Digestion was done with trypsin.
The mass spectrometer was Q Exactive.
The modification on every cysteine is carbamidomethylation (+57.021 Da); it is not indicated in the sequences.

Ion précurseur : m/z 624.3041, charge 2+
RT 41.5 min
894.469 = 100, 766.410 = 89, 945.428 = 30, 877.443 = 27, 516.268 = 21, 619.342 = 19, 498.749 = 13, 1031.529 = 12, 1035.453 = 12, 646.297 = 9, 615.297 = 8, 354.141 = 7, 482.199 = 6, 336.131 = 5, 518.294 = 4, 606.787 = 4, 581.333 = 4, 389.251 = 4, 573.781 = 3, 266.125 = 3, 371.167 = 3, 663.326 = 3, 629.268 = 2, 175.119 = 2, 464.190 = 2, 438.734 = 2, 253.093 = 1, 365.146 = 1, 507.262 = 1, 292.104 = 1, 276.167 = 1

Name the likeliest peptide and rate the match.
TDHQFTELTR
ID confidence: 0.99

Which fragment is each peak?
175.119: y1, 253.093: int DH, 266.125: int HQ, 276.167: y2, 336.131: b3-H2O, 354.141: b3, 389.251: y3, 438.734: y7-H2O++, 464.190: b4-H2O, 482.199: b4, 507.262: y8-H2O++, 516.268: y8++, 518.294: y4, 573.781: y9++, 615.297: p-H2O++, 619.342: y5, 629.268: b5, 766.410: y6, 877.443: y7-NH3, 894.469: y7, 1031.529: y8

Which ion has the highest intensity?
At m/z 894.469: y7, corresponding to the last 7 residues (QFTELTR), charge 1+.

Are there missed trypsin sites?
Zero missed sites.

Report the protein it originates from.
Citrate synthase, mitochondrial (CS, O75390), residues 247 to 256.

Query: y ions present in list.
y1, y2, y3, y4, y5, y6, y7, y8 and y9.